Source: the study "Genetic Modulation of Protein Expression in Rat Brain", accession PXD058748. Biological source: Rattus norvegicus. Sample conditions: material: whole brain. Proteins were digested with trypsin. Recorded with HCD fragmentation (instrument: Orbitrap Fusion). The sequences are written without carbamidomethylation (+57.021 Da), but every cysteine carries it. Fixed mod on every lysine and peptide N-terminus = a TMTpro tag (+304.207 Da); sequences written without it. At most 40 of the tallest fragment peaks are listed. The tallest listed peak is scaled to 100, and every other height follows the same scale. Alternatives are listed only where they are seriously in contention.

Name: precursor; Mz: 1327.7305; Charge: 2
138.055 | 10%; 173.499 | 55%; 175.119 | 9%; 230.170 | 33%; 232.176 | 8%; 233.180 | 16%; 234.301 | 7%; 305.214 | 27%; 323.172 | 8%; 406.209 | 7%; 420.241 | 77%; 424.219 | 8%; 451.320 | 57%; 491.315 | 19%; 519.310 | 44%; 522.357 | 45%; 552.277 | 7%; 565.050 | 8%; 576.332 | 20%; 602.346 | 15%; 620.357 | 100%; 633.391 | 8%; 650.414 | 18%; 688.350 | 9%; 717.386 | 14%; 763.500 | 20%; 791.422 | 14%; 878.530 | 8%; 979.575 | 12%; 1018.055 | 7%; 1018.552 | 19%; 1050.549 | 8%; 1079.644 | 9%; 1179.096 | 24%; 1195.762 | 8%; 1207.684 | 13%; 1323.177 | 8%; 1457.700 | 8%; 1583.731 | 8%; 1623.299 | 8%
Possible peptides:
* DVTPPQTAGYIEVTDLQAK, 99%
Peak assignments: intact tag = 305.214, internal-PPQ = 323.172, b1 = 420.241, internal-TPPQ = 424.219, y1 = 451.320, a2 = 491.315, b2 = 519.310, y2 = 522.357, internal-PPQTAG = 552.277, b3-H2O = 602.346, b3 = 620.357, y3-NH3 = 633.391, y3 = 650.414, y4 = 763.500, y5 = 878.530, y6 = 979.575, y16^2+ = 1018.055, y8 = 1207.684